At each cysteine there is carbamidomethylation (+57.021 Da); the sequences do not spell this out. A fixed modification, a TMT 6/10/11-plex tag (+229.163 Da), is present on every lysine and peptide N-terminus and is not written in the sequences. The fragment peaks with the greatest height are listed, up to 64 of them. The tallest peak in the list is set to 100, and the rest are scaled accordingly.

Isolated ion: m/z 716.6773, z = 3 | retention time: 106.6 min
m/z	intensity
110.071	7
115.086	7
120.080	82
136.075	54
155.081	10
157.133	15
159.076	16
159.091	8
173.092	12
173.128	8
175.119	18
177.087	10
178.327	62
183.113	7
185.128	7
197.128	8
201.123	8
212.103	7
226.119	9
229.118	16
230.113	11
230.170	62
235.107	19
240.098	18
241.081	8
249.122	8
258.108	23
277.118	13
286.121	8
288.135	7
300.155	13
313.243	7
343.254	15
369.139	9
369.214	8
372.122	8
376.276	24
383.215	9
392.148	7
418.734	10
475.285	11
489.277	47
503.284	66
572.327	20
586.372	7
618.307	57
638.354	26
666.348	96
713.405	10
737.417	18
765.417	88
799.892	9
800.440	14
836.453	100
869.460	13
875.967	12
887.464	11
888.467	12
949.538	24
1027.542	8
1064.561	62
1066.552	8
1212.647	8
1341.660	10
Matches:
#1 LCYVALDFEQEMATAAS [high, 99%]
PTMs: only the fixed ones
Bond coverage: 8 of 16
Termini: one end was not made by the enzyme
Order taken from the database: F8-A15, A16-S17
Peak annotations: 120.080 -> immonium F | 136.075 -> immonium Y | 155.081 -> AT-H2O internal | 157.133 -> AL-CO internal | 159.076 -> y2-H2O | 173.092 -> AT internal | 177.087 -> y2 | 185.128 -> AL internal | 201.123 -> LD-CO internal | 229.118 -> LD internal | 230.113 -> y3-H2O | 230.170 -> tag ion | 240.098 -> EQ-H2O internal | 249.122 -> FE-CO internal | 258.108 -> EQ internal | 277.118 -> FE internal | 300.155 -> ALD internal | 343.254 -> b1 | 392.148 -> DFE internal | 475.285 -> a2 | 503.284 -> b2 | 638.354 -> a3 | 666.348 -> b3 | 737.417 -> a4 | 765.417 -> b4 | 836.453 -> b5 | 949.538 -> b6 | 1064.561 -> b7

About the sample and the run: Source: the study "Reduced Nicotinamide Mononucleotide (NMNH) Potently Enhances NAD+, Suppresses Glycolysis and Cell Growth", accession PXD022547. Species: Homo sapiens. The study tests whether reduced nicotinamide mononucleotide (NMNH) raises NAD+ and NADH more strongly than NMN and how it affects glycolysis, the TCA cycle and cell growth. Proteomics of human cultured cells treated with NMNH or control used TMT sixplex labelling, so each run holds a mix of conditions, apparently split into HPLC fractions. Conditions of this sample: material: cultured cells. Cleavage enzyme: trypsin. Instrument: Orbitrap Fusion Lumos, HCD.